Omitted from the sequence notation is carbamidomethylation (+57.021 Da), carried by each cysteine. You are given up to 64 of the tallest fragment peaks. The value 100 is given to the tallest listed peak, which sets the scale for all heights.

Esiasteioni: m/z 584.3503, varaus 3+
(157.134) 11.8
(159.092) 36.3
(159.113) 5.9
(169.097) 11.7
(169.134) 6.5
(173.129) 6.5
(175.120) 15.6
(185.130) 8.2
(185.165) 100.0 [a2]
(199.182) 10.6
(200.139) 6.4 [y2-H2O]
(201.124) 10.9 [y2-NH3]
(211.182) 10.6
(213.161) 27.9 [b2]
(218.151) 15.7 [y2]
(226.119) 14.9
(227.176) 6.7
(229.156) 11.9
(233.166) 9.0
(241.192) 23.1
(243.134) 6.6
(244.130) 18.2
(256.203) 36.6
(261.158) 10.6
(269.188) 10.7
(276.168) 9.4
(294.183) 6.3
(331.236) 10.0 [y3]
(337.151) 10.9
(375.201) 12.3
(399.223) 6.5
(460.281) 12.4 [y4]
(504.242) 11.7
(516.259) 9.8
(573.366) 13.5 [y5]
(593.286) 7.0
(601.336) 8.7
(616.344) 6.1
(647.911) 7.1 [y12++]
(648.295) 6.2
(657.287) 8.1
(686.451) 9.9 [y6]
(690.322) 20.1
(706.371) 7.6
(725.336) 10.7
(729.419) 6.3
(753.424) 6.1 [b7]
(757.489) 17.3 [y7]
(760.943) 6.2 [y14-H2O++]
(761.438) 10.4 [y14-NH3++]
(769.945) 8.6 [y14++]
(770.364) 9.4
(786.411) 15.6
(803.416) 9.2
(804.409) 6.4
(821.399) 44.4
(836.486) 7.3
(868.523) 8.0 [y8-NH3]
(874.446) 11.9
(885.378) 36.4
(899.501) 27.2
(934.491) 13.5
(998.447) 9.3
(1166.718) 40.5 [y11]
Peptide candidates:
* LVEDKPAIQALIELAK (secure, 99%)
Modifications: none
Error: +2.9 ppm
Matched intensity: 34%
Cleavages seen: 10 of 15
Protein match: Protein unc-45 homolog B (A0A8R2AMH2)
Position in protein: 548-563
Protein's organism: Bombyx mori

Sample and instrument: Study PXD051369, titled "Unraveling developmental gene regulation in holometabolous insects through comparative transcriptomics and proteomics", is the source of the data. Sample: Bombyx mori. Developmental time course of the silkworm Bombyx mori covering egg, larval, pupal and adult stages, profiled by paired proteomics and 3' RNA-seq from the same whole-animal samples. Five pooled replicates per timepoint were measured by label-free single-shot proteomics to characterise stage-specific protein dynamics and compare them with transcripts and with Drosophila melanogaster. Sample conditions: material: whole animal; time: pupa, day 3 post-pupation; stage: pupa. Digestion: trypsin. Spectra were recorded on Orbitrap Exploris 480 using HCD fragmentation.